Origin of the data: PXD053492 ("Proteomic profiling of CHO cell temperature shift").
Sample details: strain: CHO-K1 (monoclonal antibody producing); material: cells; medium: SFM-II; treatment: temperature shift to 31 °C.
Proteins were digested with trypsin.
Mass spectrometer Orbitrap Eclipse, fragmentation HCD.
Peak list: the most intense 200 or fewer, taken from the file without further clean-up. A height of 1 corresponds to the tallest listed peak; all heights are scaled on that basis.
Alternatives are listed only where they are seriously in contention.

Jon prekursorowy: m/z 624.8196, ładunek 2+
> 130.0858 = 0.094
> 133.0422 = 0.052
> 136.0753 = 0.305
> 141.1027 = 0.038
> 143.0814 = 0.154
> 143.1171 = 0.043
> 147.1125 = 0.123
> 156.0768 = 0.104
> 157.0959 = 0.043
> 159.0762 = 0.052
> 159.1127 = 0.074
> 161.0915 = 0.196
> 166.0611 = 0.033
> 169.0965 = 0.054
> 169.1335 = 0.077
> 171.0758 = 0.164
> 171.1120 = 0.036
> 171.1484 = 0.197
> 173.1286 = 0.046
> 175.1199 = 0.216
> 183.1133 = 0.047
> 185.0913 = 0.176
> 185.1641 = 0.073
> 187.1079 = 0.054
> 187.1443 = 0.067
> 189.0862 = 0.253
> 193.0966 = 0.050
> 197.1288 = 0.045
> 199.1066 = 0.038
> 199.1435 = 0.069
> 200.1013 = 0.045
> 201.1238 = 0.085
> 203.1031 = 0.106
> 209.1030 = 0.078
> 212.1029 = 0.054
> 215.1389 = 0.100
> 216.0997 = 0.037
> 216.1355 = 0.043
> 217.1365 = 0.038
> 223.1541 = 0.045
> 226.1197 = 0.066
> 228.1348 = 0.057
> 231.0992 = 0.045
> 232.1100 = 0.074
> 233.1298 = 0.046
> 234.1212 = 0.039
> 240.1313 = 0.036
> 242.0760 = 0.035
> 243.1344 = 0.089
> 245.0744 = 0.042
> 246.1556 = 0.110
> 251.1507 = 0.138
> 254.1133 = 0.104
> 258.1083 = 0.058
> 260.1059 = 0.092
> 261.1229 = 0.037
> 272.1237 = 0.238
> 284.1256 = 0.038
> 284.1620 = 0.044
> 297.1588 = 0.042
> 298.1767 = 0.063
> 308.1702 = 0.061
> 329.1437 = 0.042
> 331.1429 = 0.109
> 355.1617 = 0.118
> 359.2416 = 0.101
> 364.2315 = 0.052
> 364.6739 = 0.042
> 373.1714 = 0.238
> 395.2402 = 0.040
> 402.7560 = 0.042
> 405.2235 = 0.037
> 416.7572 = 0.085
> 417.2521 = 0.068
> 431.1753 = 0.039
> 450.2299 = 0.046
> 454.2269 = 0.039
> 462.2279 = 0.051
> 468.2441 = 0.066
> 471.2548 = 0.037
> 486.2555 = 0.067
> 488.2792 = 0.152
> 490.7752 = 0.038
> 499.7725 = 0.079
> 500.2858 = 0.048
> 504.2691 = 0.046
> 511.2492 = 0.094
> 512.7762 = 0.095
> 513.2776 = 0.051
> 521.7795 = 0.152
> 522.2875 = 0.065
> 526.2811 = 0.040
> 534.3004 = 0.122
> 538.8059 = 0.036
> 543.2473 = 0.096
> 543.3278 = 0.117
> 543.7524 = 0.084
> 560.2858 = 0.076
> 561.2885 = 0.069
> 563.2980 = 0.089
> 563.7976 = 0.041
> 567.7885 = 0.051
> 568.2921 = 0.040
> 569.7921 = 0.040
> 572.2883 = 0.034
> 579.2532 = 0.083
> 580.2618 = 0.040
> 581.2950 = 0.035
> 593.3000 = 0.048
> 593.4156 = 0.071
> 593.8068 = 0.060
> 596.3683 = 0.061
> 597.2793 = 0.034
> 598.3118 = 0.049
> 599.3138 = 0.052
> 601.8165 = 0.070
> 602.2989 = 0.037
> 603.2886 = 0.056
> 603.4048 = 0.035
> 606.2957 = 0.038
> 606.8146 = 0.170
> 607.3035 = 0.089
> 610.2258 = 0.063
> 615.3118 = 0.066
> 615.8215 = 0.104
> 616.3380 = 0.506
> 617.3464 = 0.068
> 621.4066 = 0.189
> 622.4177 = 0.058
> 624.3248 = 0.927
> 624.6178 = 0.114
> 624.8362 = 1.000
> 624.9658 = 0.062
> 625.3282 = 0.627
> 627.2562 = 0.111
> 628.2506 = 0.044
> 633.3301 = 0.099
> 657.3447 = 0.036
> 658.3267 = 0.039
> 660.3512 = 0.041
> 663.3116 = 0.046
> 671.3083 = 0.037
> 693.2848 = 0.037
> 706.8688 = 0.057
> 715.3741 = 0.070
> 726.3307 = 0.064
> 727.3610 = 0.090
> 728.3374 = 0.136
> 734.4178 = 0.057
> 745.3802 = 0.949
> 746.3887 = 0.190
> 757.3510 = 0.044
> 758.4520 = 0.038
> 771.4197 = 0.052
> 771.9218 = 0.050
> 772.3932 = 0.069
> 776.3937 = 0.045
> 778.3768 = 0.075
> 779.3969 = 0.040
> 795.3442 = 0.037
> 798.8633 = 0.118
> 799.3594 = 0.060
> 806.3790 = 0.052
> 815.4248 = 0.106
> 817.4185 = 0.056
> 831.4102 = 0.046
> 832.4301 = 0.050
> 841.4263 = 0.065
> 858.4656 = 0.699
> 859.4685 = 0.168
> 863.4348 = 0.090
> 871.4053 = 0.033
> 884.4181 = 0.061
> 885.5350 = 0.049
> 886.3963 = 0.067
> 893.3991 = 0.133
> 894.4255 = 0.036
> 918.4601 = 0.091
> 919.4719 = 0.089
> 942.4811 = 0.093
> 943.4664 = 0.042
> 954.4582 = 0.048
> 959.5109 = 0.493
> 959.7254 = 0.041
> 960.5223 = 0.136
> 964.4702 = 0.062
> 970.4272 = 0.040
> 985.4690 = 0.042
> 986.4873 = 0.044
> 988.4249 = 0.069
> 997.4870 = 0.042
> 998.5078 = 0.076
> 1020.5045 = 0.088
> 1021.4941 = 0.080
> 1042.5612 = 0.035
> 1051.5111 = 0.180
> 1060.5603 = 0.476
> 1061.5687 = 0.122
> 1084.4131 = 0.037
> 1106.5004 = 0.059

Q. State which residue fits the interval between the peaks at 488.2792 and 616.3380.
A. Delta = 128.0588; match: glutamine (Q) (residue mass 128.0586).

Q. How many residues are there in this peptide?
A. It contains 11 residues.

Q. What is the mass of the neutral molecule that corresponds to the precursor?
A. Subtract 1.00728 from the m/z and multiply the result by 2: 1247.625 Da.

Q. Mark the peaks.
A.
y1 +R 175.1199
y2 +A 246.1556
y3 +I 359.2416
y4 +E 488.2792
y5 +Q 616.3380
y6 +E 745.3802
y7 +L 858.4656
y8 +T 959.5109
y9 +T 1060.5603
b2 +ST 189.0862
b5 +TTL 504.2691
y4-NH3 471.2548
y5-NH3 599.3138
y8-NH3 942.4811
y9-H2O++ 521.7795
b2-H2O 171.0758
b3-H2O 272.1237
b4-H2O 373.1714
b5-H2O 486.2555
a2 161.0915
precursor-H2O++ 615.8215
internal-TT-H2O 185.0913
internal-TL-CO 187.1443
internal-TL-H2O 197.1288
internal-TT 203.1031
internal-TL 215.1389
internal-LE 243.1344
internal-EQ 258.1083
y5 iso1 617.3464
y6 iso1 746.3887
y7 iso1 859.4685
y8 iso1 960.5223
y9 iso1 1061.5687

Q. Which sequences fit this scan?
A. {"STTTLEQEIAR": "near certain, 99%"}
Probably mixed in: VVSTSLDC[+57.0215]LQK (2+), giving y1 147.1125, b2 199.1435, y5 663.3116, y6 776.3937, y8 964.4702, y9 1051.5111